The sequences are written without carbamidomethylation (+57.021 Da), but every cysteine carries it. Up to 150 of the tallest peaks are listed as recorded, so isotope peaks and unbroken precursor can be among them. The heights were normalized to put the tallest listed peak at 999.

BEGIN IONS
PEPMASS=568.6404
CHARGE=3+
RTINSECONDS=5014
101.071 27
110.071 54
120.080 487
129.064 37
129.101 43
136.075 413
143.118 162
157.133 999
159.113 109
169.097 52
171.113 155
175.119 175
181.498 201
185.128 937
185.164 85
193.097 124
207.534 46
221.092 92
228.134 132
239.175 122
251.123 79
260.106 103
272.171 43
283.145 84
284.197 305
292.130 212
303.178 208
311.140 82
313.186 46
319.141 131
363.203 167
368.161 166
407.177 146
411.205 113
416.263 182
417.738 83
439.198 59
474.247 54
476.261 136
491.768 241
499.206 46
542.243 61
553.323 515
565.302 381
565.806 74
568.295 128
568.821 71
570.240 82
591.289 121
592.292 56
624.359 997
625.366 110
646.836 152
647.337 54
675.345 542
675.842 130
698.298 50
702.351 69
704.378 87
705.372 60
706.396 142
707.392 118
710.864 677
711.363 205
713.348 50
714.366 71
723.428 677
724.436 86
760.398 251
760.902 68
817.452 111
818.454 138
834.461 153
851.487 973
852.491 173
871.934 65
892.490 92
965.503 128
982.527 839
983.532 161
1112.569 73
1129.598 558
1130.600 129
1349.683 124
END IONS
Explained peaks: y1 +R (175.12); y2 +Q (303.18); y3 +L (416.26); y4 +H (553.32); y5 +A (624.36); y6 +V (723.43); y7 +Q (851.49); y8 +M (982.53); y8++ (491.77); y9 +F (1129.60); y9++ (565.30); y10++ +Y (646.84); y11 +G (1349.68); y11++ (675.35); y12++ +A (710.86); y12+++ (474.25); y13++ +V (760.40); b2 +AL (185.13); b3 +V (284.20); y6-NH3 (706.40); y7-NH3 (834.46); y7-NH3++ (417.74); y8-NH3 (965.50); y9-NH3 (1112.57); y12-NH3++ (702.35); b7-H2O (704.38); a2 (157.13); VA-CO internal (143.12); VA internal (171.11); GY-CO internal (193.10); GY internal (221.09); QV internal (228.13); MQ internal (260.11); YF-CO internal (283.15); AGY internal (292.13); YF internal (311.14); GYF internal (368.16); FMQ internal (407.18); AGYF internal (439.20); GYFM internal (499.21); YFMQ internal (570.24); imm. Q (101.07); imm. H (110.07); imm. F (120.08); imm. Y (136.08); y9++ 13C (565.81); y5 13C (625.37); y10++ 13C (647.34); y11++ 13C (675.84); y12++ 13C (711.36); y6 13C (724.44); y13++ 13C (760.90); y7 13C (852.49); y8 13C (983.53); y9 13C (1130.60)
Candidates, best first:
#1 ALVAGYFMQVAHLQR - almost certain
Backbone bonds with an ion: 13 of 14
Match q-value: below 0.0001
From protein: RNA helicase (TGME49_233520, A0A125YS58)
Protein's organism: Toxoplasma gondii
Observed mass: 1702.899 Da
Order not shown by the fragments: A1-L2

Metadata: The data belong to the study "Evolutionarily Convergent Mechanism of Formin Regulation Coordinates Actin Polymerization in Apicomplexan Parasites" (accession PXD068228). The biological source of the sample is Toxoplasma gondii ME49. Sample conditions: strain: ME49; extract: in-gel tryptic digest. The digest was prepared with trypsin. The instrument in this experiment was Orbitrap Eclipse.